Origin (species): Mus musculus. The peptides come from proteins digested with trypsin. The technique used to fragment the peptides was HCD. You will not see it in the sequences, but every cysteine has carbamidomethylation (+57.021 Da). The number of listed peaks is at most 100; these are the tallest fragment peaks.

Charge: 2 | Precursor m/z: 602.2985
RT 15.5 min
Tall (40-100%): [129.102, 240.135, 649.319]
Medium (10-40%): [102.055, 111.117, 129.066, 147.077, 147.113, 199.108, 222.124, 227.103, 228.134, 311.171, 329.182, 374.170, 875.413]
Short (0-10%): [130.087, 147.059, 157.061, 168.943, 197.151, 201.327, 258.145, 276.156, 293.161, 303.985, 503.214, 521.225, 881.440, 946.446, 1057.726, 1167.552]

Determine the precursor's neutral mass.
Take the m/z, subtract 1.00728, multiply what remains by 2, and you get 1202.582 Da.

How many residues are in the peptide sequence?
It contains 10 residues.

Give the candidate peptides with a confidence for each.
EKAPEPFEEK
Certainty: near certain

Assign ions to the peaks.
147.113 is y1+; 276.156 is y2+; 649.319 is y5+; 875.413 is y7+; 946.446 is y8+; 258.145 is b2+; 329.182 is b3+; 129.102 is y1-H2O+; 130.087 is y1-NH3+; 240.135 is b2-H2O+; 311.171 is b3-H2O+; 102.055 is a1+; 199.108 is internal-PE-CO; 227.103 is internal-PE; 374.170 is internal-EPF; 503.214 is internal-EPFE

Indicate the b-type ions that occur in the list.
b2 and b3.

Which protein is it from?
Large ribosomal subunit protein uL2m (Mrpl2, Q9D773), residues 117 to 126.